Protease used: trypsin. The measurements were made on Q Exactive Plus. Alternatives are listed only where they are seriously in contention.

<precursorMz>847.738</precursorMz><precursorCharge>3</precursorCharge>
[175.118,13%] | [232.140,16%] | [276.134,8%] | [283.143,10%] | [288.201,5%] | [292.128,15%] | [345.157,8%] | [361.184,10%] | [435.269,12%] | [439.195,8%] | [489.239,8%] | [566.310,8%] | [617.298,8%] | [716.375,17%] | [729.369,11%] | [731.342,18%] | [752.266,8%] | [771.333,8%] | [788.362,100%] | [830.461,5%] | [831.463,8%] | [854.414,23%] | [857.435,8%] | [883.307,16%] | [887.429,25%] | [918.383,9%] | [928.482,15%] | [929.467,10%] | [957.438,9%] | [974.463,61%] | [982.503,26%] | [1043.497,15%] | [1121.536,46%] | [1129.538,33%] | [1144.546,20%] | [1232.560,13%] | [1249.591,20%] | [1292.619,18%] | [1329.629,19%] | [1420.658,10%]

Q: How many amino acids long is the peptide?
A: The peptide is 22 residues long.

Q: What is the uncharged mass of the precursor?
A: Applying (m/z − 1.00728) × 3 yields 2540.192 Da.

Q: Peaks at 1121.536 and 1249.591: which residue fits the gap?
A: The step is 128.055; glutamine (Q) has residue mass 128.059 and matches it.

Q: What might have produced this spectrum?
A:
1) LAC[Carbamidomethyl]THTGIQFYQFSVGNQQEGR, 0.99

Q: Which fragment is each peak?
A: y7 788.362 | y9 974.463 | y10 1121.536 | b10 1129.538 | y8 887.429 | b8 854.414 | y11 1249.591 | b11 1292.619 | y6 731.342 | y2 232.140 | internal-YQ 292.128 | y1 175.118 | y11-NH3 1232.560 | b12 1420.658 | y3 361.184 | y9-NH3 957.438 | y4 489.239 | internal-QFY 439.195 | y7-NH3 771.333 | y5 617.298 | internal-QF 276.134 | b3 345.157

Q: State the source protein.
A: WD repeat-containing protein 7 (Wdr7, Q920I9), residues 107 to 128.

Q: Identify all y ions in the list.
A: y1, y2, y3, y4, y5, y6, y7, y8, y9, y10 and y11.

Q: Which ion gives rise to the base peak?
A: m/z 788.362 is identified as y7, representing the last 7 residues (GNQQEGR), charge 1+.